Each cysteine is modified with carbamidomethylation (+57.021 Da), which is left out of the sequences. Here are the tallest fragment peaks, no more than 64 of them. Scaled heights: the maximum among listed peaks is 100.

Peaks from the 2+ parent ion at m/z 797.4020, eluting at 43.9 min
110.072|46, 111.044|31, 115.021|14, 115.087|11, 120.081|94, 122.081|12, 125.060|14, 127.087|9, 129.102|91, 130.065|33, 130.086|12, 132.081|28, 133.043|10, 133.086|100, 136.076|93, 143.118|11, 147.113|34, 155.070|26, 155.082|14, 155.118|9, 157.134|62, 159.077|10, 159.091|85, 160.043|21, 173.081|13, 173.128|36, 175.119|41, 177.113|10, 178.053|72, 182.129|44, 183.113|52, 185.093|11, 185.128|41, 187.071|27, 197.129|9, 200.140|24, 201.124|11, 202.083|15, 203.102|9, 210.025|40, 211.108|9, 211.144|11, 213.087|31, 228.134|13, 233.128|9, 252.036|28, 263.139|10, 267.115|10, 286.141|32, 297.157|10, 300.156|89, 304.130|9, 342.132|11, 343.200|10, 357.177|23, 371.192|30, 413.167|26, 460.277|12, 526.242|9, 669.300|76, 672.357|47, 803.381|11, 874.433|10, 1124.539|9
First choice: AIDAVSYAMPDEAIK, 90%
Modifications: none
Elemental formula: C70H112N16O24S
Precursor mass error: +8.7 ppm
Explained intensity: 33%
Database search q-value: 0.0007
Fragment assignments:
110.072|46 "n/a", 111.044|31 "n/a", 115.021|14 "n/a", 115.087|11 "n/a", 120.081|94 "n/a", 122.081|12 "n/a", 125.060|14 "n/a", 127.087|9 "n/a", 129.102|91 "y1-H2O+", 130.065|33 "n/a", 130.086|12 "y1-NH3+", 132.081|28 "n/a", 133.043|10 "n/a", 133.086|100 "n/a", 136.076|93 "immonium Y", 143.118|11 "n/a", 147.113|34 "y1+", 155.070|26 "n/a", 155.082|14 "n/a", 155.118|9 "n/a", 157.134|62 "a2+", 159.077|10 "n/a", 159.091|85 "n/a", 160.043|21 "n/a", 173.081|13 "n/a", 173.128|36 "n/a", 175.119|41 "n/a", 177.113|10 "n/a", 178.053|72 "n/a", 182.129|44 "n/a", 183.113|52 "n/a", 185.093|11 "n/a", 185.128|41 "b2+", 187.071|27 "n/a", 197.129|9 "n/a", 200.140|24 "n/a", 201.124|11 "n/a", 202.083|15 "n/a", 203.102|9 "n/a", 210.025|40 "n/a", 211.108|9 "n/a", 211.144|11 "n/a", 213.087|31 "n/a", 228.134|13 "n/a", 233.128|9 "n/a", 252.036|28 "n/a", 263.139|10 "n/a", 267.115|10 "n/a", 286.141|32 "internal DAV", 297.157|10 "n/a", 300.156|89 "b3+", 304.130|9 "n/a", 342.132|11 "internal PDE", 343.200|10 "a4+", 357.177|23 "n/a", 371.192|30 "b4+", 413.167|26 "internal PDEA", 460.277|12 "y4+", 526.242|9 "n/a", 669.300|76 "n/a", 672.357|47 "y6+", 803.381|11 "n/a", 874.433|10 "y8+", 1124.539|9 "y10+"

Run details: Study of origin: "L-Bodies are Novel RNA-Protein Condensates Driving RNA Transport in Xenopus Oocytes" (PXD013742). Origin (species): Xenopus laevis. Conditions of this sample: material: oocyte lysate, cross-linked, size-exclusion void-volume fractions; time: stage II oocyte. Digestion protease: trypsin. Run on Q Exactive.